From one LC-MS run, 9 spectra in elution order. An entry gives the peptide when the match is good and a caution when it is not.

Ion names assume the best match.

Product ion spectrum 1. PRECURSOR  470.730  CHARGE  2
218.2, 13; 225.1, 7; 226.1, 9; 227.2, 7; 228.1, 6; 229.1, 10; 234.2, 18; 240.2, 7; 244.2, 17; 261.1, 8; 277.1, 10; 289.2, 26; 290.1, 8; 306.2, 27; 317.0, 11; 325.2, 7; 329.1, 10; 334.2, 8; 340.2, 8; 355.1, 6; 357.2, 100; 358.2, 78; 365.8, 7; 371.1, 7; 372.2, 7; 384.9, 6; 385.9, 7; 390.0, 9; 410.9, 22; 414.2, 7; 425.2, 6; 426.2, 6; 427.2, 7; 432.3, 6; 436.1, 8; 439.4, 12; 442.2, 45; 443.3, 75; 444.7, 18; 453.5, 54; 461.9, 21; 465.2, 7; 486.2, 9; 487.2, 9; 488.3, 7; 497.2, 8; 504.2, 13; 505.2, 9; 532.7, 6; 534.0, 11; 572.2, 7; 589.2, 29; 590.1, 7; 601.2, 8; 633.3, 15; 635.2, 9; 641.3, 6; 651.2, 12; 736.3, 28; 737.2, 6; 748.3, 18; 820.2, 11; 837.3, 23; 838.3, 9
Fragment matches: none
Proposed sequence: no confident match
Neutral mass: 939.445 Da

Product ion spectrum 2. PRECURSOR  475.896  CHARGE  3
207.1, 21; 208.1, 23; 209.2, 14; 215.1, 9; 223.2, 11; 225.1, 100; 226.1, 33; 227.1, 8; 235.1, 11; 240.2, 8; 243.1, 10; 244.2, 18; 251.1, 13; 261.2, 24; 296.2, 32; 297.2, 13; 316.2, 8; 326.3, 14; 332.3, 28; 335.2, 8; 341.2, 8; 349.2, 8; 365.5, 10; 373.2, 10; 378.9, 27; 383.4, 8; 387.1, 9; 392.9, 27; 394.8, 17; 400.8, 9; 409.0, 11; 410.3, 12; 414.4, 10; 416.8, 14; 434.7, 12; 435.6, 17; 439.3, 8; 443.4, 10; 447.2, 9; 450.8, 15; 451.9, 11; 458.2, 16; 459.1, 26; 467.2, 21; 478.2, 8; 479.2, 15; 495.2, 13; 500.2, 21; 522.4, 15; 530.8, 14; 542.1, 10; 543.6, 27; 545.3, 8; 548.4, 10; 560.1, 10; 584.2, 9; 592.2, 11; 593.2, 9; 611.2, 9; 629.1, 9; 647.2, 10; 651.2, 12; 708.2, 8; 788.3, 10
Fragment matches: none
Proposed sequence: no confident match
Neutral mass: 1424.666 Da

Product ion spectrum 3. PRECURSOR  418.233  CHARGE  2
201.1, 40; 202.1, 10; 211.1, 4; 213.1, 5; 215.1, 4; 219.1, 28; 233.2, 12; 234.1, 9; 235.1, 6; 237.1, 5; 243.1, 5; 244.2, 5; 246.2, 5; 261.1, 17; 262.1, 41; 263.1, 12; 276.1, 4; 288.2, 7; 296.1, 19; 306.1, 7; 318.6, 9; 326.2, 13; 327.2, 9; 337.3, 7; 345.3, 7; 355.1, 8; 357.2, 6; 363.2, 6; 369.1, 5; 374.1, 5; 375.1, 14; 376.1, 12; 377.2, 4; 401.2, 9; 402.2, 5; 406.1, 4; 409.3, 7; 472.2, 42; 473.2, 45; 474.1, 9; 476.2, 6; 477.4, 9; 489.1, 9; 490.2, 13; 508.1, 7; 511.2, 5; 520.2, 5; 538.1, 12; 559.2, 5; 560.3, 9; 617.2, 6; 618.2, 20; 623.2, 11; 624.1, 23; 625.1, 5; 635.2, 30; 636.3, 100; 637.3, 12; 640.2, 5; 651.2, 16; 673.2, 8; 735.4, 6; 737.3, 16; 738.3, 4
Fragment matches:
201.1  b2+
262.1  y2+
357.2  y3-H2O+
375.1  y3+
472.2  y4+
617.2  y5-H2O+
618.2  y5-NH3+
635.2  y5+
Proposed sequence: TVYPLDK
Confidence in the match: possible, 50%
Neutral mass: 834.451 Da

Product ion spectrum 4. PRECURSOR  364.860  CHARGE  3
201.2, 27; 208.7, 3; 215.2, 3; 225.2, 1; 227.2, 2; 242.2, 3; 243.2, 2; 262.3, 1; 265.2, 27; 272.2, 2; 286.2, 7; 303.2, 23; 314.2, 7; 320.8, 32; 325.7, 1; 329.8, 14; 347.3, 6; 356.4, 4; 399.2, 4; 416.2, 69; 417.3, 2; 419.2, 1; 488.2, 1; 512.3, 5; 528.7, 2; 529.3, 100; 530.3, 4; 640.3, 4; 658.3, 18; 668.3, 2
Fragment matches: none
Proposed sequence: unassigned
Neutral mass: 1091.558 Da

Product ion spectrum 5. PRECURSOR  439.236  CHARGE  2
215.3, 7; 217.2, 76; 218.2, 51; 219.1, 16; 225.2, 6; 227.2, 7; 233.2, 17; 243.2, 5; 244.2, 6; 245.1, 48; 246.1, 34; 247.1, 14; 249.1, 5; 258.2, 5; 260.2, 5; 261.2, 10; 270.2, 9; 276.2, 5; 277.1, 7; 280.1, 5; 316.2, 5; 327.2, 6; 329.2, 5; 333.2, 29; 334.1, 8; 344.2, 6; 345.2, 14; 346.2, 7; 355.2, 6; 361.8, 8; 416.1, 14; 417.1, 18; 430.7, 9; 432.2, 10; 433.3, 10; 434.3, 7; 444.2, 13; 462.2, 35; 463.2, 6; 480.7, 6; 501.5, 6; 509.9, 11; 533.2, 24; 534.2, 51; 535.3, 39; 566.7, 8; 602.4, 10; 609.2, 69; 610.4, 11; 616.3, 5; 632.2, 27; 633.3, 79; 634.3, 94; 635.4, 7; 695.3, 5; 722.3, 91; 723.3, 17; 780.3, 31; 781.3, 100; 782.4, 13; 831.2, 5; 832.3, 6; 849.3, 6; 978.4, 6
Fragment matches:
244.2  b2+
316.2  y3-NH3+
327.2  b3-H2O+
333.2  y3+
345.2  b3+
416.1  y4-H2O+ or a4+
417.1  y4-NH3+
444.2  b4+
533.2  y5+
634.3  y6+
635.4  y6+ iso1
Proposed sequence: NETVTVSK
Confidence in the match: possible, 55%
Neutral mass: 876.457 Da

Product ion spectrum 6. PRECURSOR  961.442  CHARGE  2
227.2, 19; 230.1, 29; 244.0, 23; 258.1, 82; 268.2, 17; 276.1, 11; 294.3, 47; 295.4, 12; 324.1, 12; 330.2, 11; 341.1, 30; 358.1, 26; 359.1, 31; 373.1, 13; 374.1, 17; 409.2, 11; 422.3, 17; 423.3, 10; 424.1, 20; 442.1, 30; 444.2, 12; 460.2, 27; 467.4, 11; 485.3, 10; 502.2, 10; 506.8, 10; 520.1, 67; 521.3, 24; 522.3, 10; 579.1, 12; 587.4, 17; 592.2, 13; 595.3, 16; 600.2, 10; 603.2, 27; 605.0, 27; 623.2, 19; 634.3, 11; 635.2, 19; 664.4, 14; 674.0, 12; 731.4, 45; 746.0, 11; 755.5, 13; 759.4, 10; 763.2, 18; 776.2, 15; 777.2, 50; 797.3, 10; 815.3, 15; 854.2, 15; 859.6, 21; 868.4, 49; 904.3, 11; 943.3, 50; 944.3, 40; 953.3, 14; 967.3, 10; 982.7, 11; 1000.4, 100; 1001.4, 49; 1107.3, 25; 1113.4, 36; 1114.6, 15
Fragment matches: none
Proposed sequence: unassigned
Neutral mass: 1920.869 Da

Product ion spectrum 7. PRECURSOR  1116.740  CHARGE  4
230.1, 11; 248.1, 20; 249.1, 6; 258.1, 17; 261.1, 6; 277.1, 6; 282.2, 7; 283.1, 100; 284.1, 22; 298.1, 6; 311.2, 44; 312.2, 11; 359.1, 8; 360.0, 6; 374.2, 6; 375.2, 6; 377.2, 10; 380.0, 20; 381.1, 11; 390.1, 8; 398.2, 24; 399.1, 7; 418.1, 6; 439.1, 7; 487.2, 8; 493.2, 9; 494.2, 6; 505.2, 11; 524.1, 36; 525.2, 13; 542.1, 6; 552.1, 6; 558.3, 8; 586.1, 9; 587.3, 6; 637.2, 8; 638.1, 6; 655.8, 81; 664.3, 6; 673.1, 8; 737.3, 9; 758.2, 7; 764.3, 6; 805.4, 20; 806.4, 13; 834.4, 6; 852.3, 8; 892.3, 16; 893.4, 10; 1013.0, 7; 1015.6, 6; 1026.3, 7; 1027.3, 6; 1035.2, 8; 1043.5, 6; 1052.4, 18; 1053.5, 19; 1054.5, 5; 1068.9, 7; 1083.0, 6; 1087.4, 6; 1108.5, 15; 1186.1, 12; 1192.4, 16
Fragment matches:
230.1  y2-H2O+
248.1  y2+
283.1  a2+
311.2  b2+
359.1  y3-H2O+
377.2  y3+
380.0  b3-H2O+
398.2  b3+
399.1  b3+ iso1
493.2  b4-H2O+
524.1  y4+
525.2  y4+ iso1
637.2  y5+
737.3  b6-H2O+
805.4  y7+
892.3  y8+
893.4  y8+ iso1
1052.4  y9+
Proposed sequence: FYSLEDEDSLHC[+57.0215]PGYDIVYHHDGEIYPC[+57.0215]C[+57.0215]SPAIFETK
Confidence in the match: probable, 90%
Protein's organism: Bacillus subtilis | Neutral mass: 4462.931 Da

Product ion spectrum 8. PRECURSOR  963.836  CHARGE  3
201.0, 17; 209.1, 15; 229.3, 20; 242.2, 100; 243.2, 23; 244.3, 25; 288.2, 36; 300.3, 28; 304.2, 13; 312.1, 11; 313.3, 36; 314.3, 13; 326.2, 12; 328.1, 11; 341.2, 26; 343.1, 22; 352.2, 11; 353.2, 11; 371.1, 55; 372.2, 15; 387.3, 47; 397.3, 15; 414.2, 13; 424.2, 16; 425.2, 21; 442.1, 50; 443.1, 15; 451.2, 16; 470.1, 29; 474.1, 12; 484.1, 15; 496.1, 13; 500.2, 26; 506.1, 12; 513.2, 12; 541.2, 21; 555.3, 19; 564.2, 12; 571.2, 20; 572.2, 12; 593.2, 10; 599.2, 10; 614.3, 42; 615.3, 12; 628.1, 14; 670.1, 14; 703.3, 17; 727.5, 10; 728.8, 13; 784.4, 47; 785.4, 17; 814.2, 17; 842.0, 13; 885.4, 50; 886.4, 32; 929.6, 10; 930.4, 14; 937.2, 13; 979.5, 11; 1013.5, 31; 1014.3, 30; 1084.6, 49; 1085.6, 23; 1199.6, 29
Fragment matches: none
Proposed sequence: no confident match
Neutral mass: 2888.486 Da

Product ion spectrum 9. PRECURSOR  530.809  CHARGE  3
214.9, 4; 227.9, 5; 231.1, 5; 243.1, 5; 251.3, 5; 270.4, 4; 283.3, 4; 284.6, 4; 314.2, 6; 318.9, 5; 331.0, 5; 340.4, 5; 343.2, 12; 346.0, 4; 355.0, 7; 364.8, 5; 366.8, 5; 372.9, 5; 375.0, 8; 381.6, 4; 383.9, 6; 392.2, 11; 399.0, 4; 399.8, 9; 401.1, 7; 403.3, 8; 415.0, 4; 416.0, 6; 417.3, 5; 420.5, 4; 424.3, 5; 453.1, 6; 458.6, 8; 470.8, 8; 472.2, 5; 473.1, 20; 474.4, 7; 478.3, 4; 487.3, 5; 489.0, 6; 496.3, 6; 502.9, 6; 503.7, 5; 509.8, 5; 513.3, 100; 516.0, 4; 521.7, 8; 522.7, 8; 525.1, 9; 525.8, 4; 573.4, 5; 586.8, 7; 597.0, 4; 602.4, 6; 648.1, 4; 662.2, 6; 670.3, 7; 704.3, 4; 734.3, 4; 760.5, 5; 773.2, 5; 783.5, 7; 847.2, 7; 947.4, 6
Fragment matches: none
Proposed sequence: unknown
Neutral mass: 1589.405 Da

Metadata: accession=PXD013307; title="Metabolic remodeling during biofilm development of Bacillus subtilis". Taxonomy: Bacillus subtilis subsp. subtilis NCIB 3610 = ATCC 6051 = DSM 10. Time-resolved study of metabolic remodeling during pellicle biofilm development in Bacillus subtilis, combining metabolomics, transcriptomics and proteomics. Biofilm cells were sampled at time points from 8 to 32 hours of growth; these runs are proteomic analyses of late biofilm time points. The protease used was trypsin. Fragment ions were generated by HCD. Fragment m/z values are accurate only to about 0.5.